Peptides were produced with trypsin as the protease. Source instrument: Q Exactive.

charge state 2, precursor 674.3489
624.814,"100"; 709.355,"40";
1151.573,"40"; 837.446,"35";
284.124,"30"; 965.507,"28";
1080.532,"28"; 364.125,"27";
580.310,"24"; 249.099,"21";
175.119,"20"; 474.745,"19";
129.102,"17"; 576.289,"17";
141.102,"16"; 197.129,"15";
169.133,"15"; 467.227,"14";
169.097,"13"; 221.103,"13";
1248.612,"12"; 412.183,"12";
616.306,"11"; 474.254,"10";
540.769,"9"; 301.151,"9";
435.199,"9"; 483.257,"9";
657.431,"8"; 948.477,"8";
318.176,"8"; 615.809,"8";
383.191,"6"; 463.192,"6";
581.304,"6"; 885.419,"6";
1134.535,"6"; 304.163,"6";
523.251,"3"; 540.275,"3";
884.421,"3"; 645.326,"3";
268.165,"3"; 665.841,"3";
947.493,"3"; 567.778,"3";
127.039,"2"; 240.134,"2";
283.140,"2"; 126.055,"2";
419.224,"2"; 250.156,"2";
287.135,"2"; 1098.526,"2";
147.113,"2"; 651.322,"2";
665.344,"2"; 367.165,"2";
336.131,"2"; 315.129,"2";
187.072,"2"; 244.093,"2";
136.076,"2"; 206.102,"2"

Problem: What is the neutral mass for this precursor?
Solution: Take the m/z, subtract 1.00728, multiply what remains by 2, and you get 1346.683 Da.

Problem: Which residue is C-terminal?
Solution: Arginine, symbol R.

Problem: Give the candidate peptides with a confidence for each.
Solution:
1) VPADQKELYER	99%

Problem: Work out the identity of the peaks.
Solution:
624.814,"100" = y10++; 709.355,"40" = y5;
1151.573,"40" = y9; 837.446,"35" = y6;
284.124,"30" = int. PAD; 965.507,"28" = y7;
1080.532,"28" = y8; 364.125,"27" = unknown;
580.310,"24" = y4; 249.099,"21" = unknown;
175.119,"20" = y1; 474.745,"19" = y7-NH3++;
129.102,"17" = unknown; 576.289,"17" = y9++;
141.102,"16" = int. PA-CO; 197.129,"15" = b2;
169.133,"15" = a2; 467.227,"14" = y3;
169.097,"13" = int. PA; 221.103,"13" = unknown;
1248.612,"12" = y10; 412.183,"12" = int. PADQ;
616.306,"11" = y10-NH3++; 474.254,"10" = y7-H2O++;
540.769,"9" = y8++; 301.151,"9" = unknown;
435.199,"9" = unknown; 483.257,"9" = y7++;
657.431,"8" = unknown; 948.477,"8" = y7-NH3;
318.176,"8" = unknown; 615.809,"8" = y10-H2O++;
383.191,"6" = b4; 463.192,"6" = unknown;
581.304,"6" = unknown; 885.419,"6" = unknown;
1134.535,"6" = y9-NH3; 304.163,"6" = y2;
523.251,"3" = unknown; 540.275,"3" = int. PADQK;
884.421,"3" = unknown; 645.326,"3" = unknown;
268.165,"3" = b3; 665.841,"3" = precursor-NH3++;
947.493,"3" = y7-H2O; 567.778,"3" = y9-NH3++;
127.039,"2" = unknown; 240.134,"2" = unknown;
283.140,"2" = unknown; 126.055,"2" = unknown;
419.224,"2" = y6++; 250.156,"2" = b3-H2O;
287.135,"2" = y2-NH3; 1098.526,"2" = unknown;
147.113,"2" = unknown; 651.322,"2" = unknown;
665.344,"2" = precursor-H2O++; 367.165,"2" = unknown;
336.131,"2" = unknown; 315.129,"2" = int. ADQ;
187.072,"2" = int. AD; 244.093,"2" = int. DQ;
136.076,"2" = immonium Y; 206.102,"2" = unknown

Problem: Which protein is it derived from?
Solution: Probable mannosyl-oligosaccharide alpha-1,2-mannosidase 1B (mns1B, Q4WRZ5, Aspergillus fumigatus), residues 376 to 386.

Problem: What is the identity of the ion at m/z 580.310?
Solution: You are looking at y4 at m/z 580.310, which corresponds to the last 4 residues (LYER), charge 1+.

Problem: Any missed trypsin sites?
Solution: The enzyme failed to cut after K6, giving a count of 1.